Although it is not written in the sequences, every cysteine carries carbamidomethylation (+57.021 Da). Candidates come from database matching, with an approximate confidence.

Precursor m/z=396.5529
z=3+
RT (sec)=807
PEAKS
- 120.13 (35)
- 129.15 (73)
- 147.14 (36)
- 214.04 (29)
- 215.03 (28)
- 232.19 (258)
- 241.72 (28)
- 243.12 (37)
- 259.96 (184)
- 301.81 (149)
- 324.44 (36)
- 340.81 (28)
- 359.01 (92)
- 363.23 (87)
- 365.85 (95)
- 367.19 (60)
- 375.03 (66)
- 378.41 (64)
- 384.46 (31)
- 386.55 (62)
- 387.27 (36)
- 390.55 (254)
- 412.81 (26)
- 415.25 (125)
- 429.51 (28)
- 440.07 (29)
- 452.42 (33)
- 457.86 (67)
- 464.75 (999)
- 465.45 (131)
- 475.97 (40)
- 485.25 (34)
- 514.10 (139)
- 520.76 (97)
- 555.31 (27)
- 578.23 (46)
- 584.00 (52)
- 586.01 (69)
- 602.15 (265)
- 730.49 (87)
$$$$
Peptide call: CVVVKPGDSVK
Assignment confidence: very strong, 99%
Could also be: -
Modifications: only the fixed ones
Chemical formula: C51H90N14O16S
Theoretical neutral mass: 1186.6380 Da
Taxon: Trichococcus patagoniensis
Neutral mass: 1186.637 Da
Peaks accounted for:
m/z 464.75: y9++
m/z 602.15: y6
m/z 390.55: precursor-H2O+++
m/z 259.96: b2
m/z 301.81: y6++
m/z 514.10: y10++
m/z 415.25: y8++
m/z 365.85: y7++
m/z 359.01: b3
m/z 730.49: y7
m/z 147.14: y1
m/z 440.07: b4-H2O

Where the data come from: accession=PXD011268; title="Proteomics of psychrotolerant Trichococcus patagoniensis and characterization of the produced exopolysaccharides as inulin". The sample derives from Trichococcus patagoniensis. Recorded for this sample: strain: DSM 18806T; material: cells; treatment: growth at 30 °C; extract: French press lysate, in-gel tryptic digest; fraction: gel slice c. The enzyme used for digestion was trypsin. Run on LTQ Orbitrap, fragmented with CID. Low-resolution MS/MS; allow 0.5 m/z on fragment masses.